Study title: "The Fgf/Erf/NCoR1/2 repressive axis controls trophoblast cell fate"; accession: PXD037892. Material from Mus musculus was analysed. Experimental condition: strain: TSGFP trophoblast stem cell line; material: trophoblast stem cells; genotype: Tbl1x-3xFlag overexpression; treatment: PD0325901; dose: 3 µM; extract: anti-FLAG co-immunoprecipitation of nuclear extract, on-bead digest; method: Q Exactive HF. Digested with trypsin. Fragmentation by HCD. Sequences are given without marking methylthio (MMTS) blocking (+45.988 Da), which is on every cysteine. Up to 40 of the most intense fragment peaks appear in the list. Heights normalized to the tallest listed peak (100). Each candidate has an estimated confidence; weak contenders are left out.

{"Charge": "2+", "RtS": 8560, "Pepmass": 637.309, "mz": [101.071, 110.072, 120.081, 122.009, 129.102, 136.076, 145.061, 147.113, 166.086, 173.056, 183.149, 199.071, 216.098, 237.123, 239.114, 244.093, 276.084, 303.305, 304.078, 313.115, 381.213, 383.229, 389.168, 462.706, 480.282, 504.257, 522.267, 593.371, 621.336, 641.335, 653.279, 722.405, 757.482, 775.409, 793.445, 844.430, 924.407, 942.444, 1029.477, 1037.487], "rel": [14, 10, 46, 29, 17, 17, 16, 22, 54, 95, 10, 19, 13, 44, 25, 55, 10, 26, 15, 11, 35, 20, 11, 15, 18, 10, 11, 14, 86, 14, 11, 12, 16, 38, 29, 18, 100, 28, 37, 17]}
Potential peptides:
1) THPSVVPGCIAF (confidence 99%)
Modified residues: only the fixed ones
Monoisotopic mass: 1272.5995 Da
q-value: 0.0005
Taxon: Mus musculus
Precursor neutral mass: 1272.603 Da
Order not fixed by the main ion series: T1-H2, P3-V5, P7-G8
Marked peaks: b_9 (924.407) | b_6 (621.336) | y_1 (166.086) | imm(F) (120.081) | y_2 (237.123) | b_8 (775.409) | b_2 (239.114) | internal PSVV (383.229) | internal PSVVP (480.282) | b_10 (1037.487) | b_9^2 (462.706) | internal PGC (304.078) | y_6 (653.279) | b_5 (522.267) | b_5-H2O (504.257) | imm(H) (110.072)